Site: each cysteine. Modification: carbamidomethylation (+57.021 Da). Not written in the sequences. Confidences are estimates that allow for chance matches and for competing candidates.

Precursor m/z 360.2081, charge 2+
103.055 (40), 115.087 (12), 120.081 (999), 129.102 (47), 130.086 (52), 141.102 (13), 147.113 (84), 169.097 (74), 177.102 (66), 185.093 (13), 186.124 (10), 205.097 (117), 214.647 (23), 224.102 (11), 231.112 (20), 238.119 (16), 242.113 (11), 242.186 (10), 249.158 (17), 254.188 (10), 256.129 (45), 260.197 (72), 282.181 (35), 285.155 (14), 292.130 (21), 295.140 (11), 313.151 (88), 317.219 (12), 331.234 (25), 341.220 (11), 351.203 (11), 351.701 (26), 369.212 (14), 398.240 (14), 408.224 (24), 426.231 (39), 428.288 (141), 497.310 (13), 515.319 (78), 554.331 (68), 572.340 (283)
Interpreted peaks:
mz,ion
147.113,y1+
260.197,y2+
331.234,y3+
428.288,y4+
214.647,y4++
515.319,y5+
572.340,y6+
205.097,b2+
292.130,b3+
129.102,y1-H2O+
130.086,y1-NH3+
242.186,y2-H2O+
497.310,y5-H2O+
249.158,y5-H2O++
554.331,y6-H2O+
177.102,a2+
351.203,prec-H2O++
141.102,int(PA-CO)
169.097,int(PA)
185.093,int(SP)
224.102,int(GSP-H2O)
238.119,int(SPA-H2O)
242.113,int(GSP)
256.129,int(SPA)
282.181,int(PAI)
313.151,int(GSPA)
369.212,int(SPAI)
120.081,imm(F)
Candidates, best first:
- FGSPAIK, almost certain, 99%
Modifications: none
Chemical formula: C34H54N8O9
Monoisotopic mass: 718.4014 Da
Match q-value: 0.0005
Protein match: Type VI secretion system effector, Hcp1 family protein (C7S16_4038, A0AAW9D620)
Position in protein: 8-14
Species: Burkholderia thailandensis
Stretches of unproven order: none

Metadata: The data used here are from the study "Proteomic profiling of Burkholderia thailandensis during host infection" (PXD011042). Species in the dataset: Homo sapiens and Burkholderia thailandensis. Recorded for this sample: extract: total lysate (input); fraction: gel band 9. Digestion: trypsin. Recorded on Q Exactive.